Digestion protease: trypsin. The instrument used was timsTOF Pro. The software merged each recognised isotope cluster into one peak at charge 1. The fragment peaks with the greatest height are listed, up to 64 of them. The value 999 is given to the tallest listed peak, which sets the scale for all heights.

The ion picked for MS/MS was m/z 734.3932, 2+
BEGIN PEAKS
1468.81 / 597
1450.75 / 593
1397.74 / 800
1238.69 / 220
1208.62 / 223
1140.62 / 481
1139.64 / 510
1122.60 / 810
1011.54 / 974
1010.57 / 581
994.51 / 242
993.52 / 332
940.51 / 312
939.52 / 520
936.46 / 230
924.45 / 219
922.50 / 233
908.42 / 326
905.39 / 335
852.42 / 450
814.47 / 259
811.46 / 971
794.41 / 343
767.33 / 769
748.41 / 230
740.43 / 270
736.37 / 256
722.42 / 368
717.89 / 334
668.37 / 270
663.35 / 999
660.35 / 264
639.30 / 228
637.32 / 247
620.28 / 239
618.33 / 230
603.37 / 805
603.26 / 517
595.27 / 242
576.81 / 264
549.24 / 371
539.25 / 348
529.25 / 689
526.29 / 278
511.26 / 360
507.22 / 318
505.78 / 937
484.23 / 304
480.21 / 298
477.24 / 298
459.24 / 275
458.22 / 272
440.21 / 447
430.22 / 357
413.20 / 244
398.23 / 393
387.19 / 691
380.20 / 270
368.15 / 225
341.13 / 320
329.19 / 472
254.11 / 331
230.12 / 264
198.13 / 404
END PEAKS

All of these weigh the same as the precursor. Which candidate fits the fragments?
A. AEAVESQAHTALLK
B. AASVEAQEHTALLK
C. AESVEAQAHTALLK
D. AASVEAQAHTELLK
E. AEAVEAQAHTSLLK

Option D, AASVEAQAHTELLK. Number of matched b and y ions: 0 for A, 9 for B, 1 for C, 11 for D and 0 for E.

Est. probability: 99%
Peak annotations: b3 (230.12), b5-H2O (440.21), b5 (458.22), y9²⁺ (505.78), b6-H2O (511.26), b6 (529.25), b11-H2O²⁺ (539.25), y5 (603.37), y12²⁺ (663.35), y6-H2O (722.42), y6 (740.43), y7 (811.46), y8-NH3 (922.50), y8 (939.52), y9-NH3 (993.52), y9 (1010.57), y10-NH3 (1122.60), y11 (1238.69)